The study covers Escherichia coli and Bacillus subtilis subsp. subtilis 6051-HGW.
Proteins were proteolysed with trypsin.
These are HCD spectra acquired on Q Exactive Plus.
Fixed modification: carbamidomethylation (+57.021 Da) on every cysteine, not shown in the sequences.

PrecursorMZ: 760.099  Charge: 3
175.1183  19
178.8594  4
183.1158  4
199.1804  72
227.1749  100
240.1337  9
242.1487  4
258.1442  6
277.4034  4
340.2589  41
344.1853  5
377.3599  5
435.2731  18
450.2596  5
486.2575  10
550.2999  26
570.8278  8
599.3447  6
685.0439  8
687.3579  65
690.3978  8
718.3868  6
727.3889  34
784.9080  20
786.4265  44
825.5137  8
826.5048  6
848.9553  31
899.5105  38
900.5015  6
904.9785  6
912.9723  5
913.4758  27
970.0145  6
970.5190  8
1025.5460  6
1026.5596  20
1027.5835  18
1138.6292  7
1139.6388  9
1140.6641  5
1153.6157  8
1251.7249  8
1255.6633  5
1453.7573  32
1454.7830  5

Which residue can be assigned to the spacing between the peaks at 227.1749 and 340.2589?
The gap amounts to 113.0840; the matching residue is leucine or isoleucine (L/I) at residue mass 113.0841.

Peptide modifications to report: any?
None to report.

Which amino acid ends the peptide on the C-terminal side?
That is arginine (R).

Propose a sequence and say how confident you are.
LLLLEKDPTDLQLVHDIFR
How sure: 99%

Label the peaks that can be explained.
- y1, 175.1183
- a2, 199.1804
- b2, 227.1749
- internal EK-H2O, 240.1337
- internal LQ, 242.1487
- internal EK, 258.1442
- b3, 340.2589
- y5²⁺, 344.1853
- y3, 435.2731
- y7²⁺, 450.2596
- internal LEKD, 486.2575
- y4, 550.2999
- y9²⁺, 570.8278
- y5, 687.3579
- b12²⁺, 690.3978
- y12-H2O²⁺, 718.3868
- y12²⁺, 727.3889
- y13²⁺, 784.9080
- y6, 786.4265
- b7, 825.5137
- y14²⁺, 848.9553
- y7, 899.5105
- y15-NH3²⁺, 904.9785
- y15²⁺, 913.4758
- y16²⁺, 970.0145
- y16²⁺ M+1, 970.5190
- y17²⁺, 1026.5596
- y8, 1027.5835
- b10, 1138.6292
- parent²⁺, 1139.6388
- y9, 1140.6641
- b11, 1251.7249
- y10, 1255.6633
- y12, 1453.7573

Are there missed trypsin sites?
1, namely after K6.

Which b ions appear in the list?
b2, b3, b7, b10, b11 and b12.

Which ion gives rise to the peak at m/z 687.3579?
At m/z 687.3579: y5, corresponding to the last 5 residues (HDIFR), charge 1+.

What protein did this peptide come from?
Chemotaxis protein CheA (cheA, P29072, Bacillus subtilis), residues 25 to 43.